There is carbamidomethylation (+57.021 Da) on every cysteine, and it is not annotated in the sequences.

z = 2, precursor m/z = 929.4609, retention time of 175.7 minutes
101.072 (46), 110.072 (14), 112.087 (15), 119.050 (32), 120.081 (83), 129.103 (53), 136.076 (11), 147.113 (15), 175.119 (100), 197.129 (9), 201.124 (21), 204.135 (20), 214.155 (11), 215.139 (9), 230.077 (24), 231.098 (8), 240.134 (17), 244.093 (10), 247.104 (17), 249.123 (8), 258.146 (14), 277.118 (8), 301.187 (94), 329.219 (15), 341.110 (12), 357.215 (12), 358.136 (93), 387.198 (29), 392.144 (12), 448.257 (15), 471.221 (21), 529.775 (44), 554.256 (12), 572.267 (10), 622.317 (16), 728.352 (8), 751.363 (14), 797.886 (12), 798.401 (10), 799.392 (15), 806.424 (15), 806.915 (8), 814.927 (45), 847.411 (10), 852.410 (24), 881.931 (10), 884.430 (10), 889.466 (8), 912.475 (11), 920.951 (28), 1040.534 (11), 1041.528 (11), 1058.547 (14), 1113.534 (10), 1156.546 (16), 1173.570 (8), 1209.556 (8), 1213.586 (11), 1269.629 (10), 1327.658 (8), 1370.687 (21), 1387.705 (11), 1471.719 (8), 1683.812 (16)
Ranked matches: {"NDQITLDEIAAMRPDR": "99%"}
Modifications: none
From protein: Glutamine amidotransferase, class I (L490_4453, A0ABR4RNB5)
Species: Bordetella bronchiseptica
Measured neutral mass: 1856.907 Da
Residues the ladder does not order: N1-D2, E8-A10, A11-R13, P14-D15
Matched peaks:
101.072,immonium Q
112.087,immonium R-NH3
175.119,y(1)
197.129,internal IT-H2O
215.139,internal IT
230.077,b(2)
244.093,internal DQ
341.110,b(3)-NH3
358.136,b(3)
387.198,y(3)
471.221,b(4)
529.775,y(9)++
554.256,b(5)-H2O
572.267,b(5)
728.352,y(6)-NH3
798.401,y(7)-H2O
799.392,y(7)-NH3
814.927,y(14)++
912.475,y(8)-NH3
920.951,parent-NH3++
1040.534,y(9)-H2O
1041.528,y(9)-NH3
1058.547,y(9)
1113.534,b(10)
1156.546,y(10)-NH3
1173.570,y(10)
1269.629,y(11)-NH3
1370.687,y(12)-NH3
1387.705,y(12)
1471.719,b(13)
1683.812,b(15)

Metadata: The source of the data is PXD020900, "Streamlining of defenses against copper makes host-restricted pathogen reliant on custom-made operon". Derived from Bordetella bronchiseptica. For digestion, trypsin was used. The mass spectrometer used for acquisition was Q Exactive.